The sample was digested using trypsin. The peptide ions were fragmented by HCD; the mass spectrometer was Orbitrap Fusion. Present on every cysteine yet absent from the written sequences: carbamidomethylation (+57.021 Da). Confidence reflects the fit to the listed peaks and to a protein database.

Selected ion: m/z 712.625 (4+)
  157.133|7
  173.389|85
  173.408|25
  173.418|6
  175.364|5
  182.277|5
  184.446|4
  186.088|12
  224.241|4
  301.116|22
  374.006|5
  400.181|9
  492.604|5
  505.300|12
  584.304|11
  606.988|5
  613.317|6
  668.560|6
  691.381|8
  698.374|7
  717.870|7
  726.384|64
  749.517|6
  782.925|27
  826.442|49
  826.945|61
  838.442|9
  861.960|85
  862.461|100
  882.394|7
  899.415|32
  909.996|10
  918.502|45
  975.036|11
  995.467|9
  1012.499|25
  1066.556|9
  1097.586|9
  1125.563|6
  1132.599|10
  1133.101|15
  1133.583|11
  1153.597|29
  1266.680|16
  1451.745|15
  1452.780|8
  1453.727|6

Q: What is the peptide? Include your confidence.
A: ANDVAIADQ[Deamidated]LLASIGQISDIFWETKK [90%]

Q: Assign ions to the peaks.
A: 505.30: y4 | 691.38: y5 | 838.44: y6 | 1066.56: y8 | 1153.60: y9 | 1266.68: y10 | 726.38: y12^2 | 782.93: y13^2 | 826.44: y14^2 | 861.96: y15^2 | 918.50: y16^2 | 975.04: y17^2 | 1132.60: y20^2 | 186.09: b2 | 301.12: b3 | 400.18: b4 | 584.30: b6 | 899.42: b9 | 1012.50: b10 | 717.87: y12-NH3^2 | 910.00: y16-NH3^2 | 882.39: b9-NH3 | 995.47: b10-NH3 | 826.95: y14^2 13C | 862.46: y15^2 13C | 1133.10: y20^2 13C